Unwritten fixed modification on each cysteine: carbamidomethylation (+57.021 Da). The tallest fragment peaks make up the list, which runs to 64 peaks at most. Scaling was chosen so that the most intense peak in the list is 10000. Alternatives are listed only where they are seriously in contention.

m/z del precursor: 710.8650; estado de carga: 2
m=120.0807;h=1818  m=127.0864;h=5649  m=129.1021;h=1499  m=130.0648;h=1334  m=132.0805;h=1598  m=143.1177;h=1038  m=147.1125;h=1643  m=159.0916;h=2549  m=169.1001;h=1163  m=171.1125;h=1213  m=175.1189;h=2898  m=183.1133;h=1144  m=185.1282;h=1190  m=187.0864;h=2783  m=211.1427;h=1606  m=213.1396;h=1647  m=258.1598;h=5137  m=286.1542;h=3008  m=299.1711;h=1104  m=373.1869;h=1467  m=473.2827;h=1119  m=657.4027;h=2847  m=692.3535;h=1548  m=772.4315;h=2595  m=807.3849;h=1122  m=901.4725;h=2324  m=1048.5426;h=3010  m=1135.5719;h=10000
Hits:
1. VWSFEDALQAVR - very high
Modifications: none; Monoisotopic mass: 1419.7147 Da; Share of listed intensity explained: 66%; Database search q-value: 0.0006; Order taken from the database: V1-W2, A7-L8, Q9-V11
Assigned peaks: 120.0807 -> imm(F) | 143.1177 -> AV-CO internal | 159.0916 -> imm(W) | 171.1125 -> AV internal | 175.1189 -> y1 | 185.1282 -> AL internal | 258.1598 -> a2 | 286.1542 -> b2 | 299.1711 -> QAV internal | 373.1869 -> b3 | 473.2827 -> y4 | 657.4027 -> y6 | 772.4315 -> y7 | 901.4725 -> y8 | 1048.5426 -> y9 | 1135.5719 -> y10

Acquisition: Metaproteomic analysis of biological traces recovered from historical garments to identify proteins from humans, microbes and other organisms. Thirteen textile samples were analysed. Sample conditions: material: biological traces on historical clothing; extract: SDS-PAGE single band, trypsin digest. Proteins were subjected to digestion with trypsin. Data were collected on Orbitrap Astral.